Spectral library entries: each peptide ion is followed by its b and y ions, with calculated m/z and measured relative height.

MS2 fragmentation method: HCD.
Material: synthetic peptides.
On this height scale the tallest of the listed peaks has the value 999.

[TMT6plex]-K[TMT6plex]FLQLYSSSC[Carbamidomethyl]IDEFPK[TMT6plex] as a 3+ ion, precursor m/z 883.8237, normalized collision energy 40
237.17 40 y2^2
294.22 50 b1^2
367.75 120 b2^2
376.28 320 y1
424.29 270 b3^2
473.33 999 y2
488.32 829 b4^2
544.87 390 b5^2
587.43 140 b1
620.40 170 y3
626.40 220 b6^2
669.91 160 b7^2
713.43 50 b8^2
734.50 90 b2
749.44 120 y4
756.94 30 b9^2
836.96 10 b10^2
847.58 130 b3
864.47 150 y5
951.02 20 b12^2
975.64 210 b4
977.55 50 y6
1088.72 100 b5
1137.58 20 y7
1251.79 50 b6
1311.65 10 y9
1338.82 30 b7
1425.85 10 b8

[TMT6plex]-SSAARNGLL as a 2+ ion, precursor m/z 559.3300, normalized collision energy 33
132.10 160 y1
245.19 110 y2
317.20 310 b1
351.71 639 b5^2
404.23 120 b2
408.73 350 b6^2
437.24 240 b7^2
475.27 220 b3
493.78 999 b8^2
546.31 390 b4
643.39 130 y6
714.43 140 y7
801.46 390 y8

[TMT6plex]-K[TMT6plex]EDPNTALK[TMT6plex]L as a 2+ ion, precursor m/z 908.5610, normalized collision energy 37
489.36 170 y2
521.80 10 b5^2
572.32 30 b6^2
587.43 130 b1
602.44 110 y3
607.84 50 b7^2
664.38 20 b8^2
673.48 50 y4
716.47 110 b2
774.53 50 y5
831.50 999 b3
843.01 180 b9^2
888.57 10 y6
985.62 559 y7
1042.59 30 b5
1100.65 50 y8
1143.64 30 b6
1214.68 60 b7
1229.69 50 y9
1327.76 60 b8

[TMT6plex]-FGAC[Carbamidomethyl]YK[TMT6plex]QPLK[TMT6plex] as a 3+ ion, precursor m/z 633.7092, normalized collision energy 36
376.28 478 y1
377.24 217 b1
434.26 87 b2
489.36 87 y2
505.30 130 b3
536.37 87 y5^2
586.41 999 y3
593.33 348 b6^2
617.90 87 y6^2
657.36 565 b7^2
665.33 130 b4
697.92 87 y7^2
714.47 130 y4
733.43 87 y8^2
761.94 304 y9^2
828.39 87 b5
1313.71 43 b7

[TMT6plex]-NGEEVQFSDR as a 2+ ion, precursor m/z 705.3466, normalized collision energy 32
175.12 999 y1
290.15 60 y2
344.21 200 b1
377.18 90 y3
401.23 70 b2
524.25 70 y4
530.28 190 b3
652.30 100 y5
659.32 500 b4
751.37 260 y6
758.39 380 b5
880.42 170 y7
886.45 450 b6
1009.46 70 y8
1033.52 190 b7
1066.48 250 y9
1235.57 649 b9

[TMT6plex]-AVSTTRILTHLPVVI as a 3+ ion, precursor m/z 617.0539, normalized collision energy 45
132.10 50 y1
231.17 160 y2
301.21 160 b1
400.28 100 b2
423.26 300 b6^2
427.29 30 y4
479.80 70 b7^2
487.31 60 b3
536.34 230 b8^2
586.86 989 b9^2
588.36 70 b4
655.39 999 b10^2
689.40 60 b5
711.94 160 b11^2
760.46 20 b12^2
845.50 20 b6
1172.72 80 b9

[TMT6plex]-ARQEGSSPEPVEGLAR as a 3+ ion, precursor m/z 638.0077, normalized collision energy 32
175.12 250 y1
357.71 250 b4^2
371.22 375 y7^2
416.26 375 y4
473.25 375 b7^2
484.26 125 y9^2
545.30 125 y5
586.30 999 b9^2
684.36 125 b11^2
741.43 749 y7
748.88 250 b12^2
777.39 250 b13^2
967.52 250 y9

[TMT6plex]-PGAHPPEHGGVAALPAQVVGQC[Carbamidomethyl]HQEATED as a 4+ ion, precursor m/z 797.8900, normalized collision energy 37
134.04 40 y1
263.09 30 y2
345.20 10 b5^2
364.14 30 y3
389.54 20 b10^3
422.56 50 b11^3
446.24 90 b12^3
455.28 50 b3
458.25 20 b7^2
469.92 100 b13^3
507.61 30 b14^3
526.78 70 b8^2
539.96 20 b15^3
555.29 50 b9^2
583.80 180 b10^2
592.34 220 b4
606.33 10 b17^3
633.33 310 b11^2
639.35 10 b18^3
668.85 529 b12^2
691.38 20 b20^3
704.37 999 b13^2
760.91 549 b14^2
829.33 20 y7
844.96 80 b16^2
908.99 50 b17^2
915.49 30 b7
918.80 10 b25^3
958.52 10 b18^2
1052.55 20 b8
1174.44 40 y10
1273.51 30 y11
1372.58 10 y12
1407.73 10 b13

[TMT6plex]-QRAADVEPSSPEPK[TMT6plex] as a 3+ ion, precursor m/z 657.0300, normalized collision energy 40
237.17 60 y2^2
257.67 20 b2^2
328.71 10 b4^2
358.23 20 b1
376.28 130 y1
386.22 619 b5^2
435.75 60 b6^2
473.33 999 y2
485.77 10 y7^2
500.27 270 b7^2
514.33 20 b2
548.80 110 b8^2
585.37 20 b3
592.32 70 b9^2
602.37 60 y3
635.83 30 b10^2
656.40 10 b4
699.42 240 y4
748.88 20 b12^2
771.43 260 b5
786.46 60 y5
870.50 50 b6
873.49 50 y6
970.54 70 y7
999.54 190 b7
1183.63 20 b9
1270.66 20 b10
1496.75 10 b12

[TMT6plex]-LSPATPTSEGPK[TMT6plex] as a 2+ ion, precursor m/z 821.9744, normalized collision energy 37
343.25 909 b1
376.28 170 y1
430.29 999 b2
472.77 50 y7^2
473.33 529 y2
523.29 20 y8^2
527.34 30 b3
530.35 909 y3
598.38 350 b4
607.33 20 y10^2
650.85 10 y11^2
659.39 170 y4
699.42 480 b5
746.42 240 y5
847.47 90 y6
897.52 50 b7
944.53 879 y7
984.56 60 b8
1045.57 140 y8
1113.60 130 b9
1116.61 60 y9
1170.62 80 b10
1213.66 350 y10
1300.69 180 y11

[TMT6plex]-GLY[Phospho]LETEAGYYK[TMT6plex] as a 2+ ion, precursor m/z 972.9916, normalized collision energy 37
287.19 579 b1
376.28 999 y1
400.28 629 b2
539.34 609 y2
643.31 420 b3
702.40 250 y3
756.39 260 b4
759.42 480 y4
830.46 440 y5
885.43 330 b5
959.50 220 y6
986.48 90 b6
1060.55 260 y7
1115.52 210 b7
1186.56 190 b8
1189.59 170 y8
1243.58 140 b9
1302.68 110 y9
1406.64 100 b10
1545.71 40 y10
1569.71 40 b11

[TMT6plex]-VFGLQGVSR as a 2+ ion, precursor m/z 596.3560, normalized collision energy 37
175.12 559 y1
262.15 100 y2
329.24 669 b1
361.22 30 y3
418.24 130 y4
476.31 210 b2
533.33 420 b3
546.30 100 y5
646.41 500 b4
659.38 70 y6
716.40 340 y7
774.47 300 b5
831.49 669 b6
863.47 999 y8
930.56 220 b7
1017.59 210 b8